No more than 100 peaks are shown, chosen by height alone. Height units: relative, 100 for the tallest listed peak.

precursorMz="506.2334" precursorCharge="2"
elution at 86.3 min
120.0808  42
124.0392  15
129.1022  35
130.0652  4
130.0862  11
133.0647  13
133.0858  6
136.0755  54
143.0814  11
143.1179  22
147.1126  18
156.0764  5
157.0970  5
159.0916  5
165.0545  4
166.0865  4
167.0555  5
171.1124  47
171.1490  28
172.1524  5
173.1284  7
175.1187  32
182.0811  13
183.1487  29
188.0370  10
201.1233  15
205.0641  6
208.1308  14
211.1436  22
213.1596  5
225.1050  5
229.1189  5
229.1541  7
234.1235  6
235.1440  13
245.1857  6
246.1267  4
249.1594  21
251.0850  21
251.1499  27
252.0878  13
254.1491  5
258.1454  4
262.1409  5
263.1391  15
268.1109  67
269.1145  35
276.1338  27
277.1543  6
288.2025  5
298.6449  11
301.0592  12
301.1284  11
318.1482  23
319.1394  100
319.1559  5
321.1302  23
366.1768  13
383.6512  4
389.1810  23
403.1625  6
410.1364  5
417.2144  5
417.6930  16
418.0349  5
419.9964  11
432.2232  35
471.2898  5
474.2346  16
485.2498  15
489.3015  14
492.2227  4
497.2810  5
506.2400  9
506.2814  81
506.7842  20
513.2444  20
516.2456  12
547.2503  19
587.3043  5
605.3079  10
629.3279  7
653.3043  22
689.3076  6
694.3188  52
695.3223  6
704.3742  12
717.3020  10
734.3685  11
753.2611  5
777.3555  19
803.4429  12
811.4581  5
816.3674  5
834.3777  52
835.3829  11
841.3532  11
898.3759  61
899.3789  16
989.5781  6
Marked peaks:
ion	m/z
imm. F	120.0808
imm. Y	136.0755
a2	143.1179
b2	171.1124
y1	182.0811
b3-CH4SO	254.1491
y2-H2O	301.1284
b3	318.1482
y2	319.1394
internal DLH	366.1768
internal M[Oxidation]FD	410.1364
y3	432.2232
precursor-CH4SO++	474.2346
internal FDLH	513.2444
b5-CH4SO	516.2456
y4	547.2503
b6-CH4SO	629.3279
y5	694.3188
y5 M+1	695.3223
y6-CH4SO	777.3555
y7-CH4SO	834.3777
y7-CH4SO M+1	835.3829
y6	841.3532
y7	898.3759
y7 M+1	899.3789
Leading candidate: LGM[Oxidation]FDLHY (confidence 99%)
Modified residues: oxidation on M3 | Elemental formula: C47H66N10O13S | Precursor mass error: -0.9 ppm | Taxon: Bos taurus | Peptide ends: one end was not made by the enzyme | Order taken from the database: none

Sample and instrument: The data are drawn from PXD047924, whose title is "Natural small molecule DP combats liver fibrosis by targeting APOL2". The sample derives from Homo sapiens. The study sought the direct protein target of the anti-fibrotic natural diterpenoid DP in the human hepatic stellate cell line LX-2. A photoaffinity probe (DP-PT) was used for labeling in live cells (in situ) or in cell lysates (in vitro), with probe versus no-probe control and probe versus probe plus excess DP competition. Sample conditions: strain: LX-2; material: hepatic stellate cells (live-cell labeling); comparison: 20 µM DP-PT probe versus 20 µM DP-PT probe plus 100 µM DP. Protease for the digest: trypsin. These are HCD spectra acquired on Q Exactive.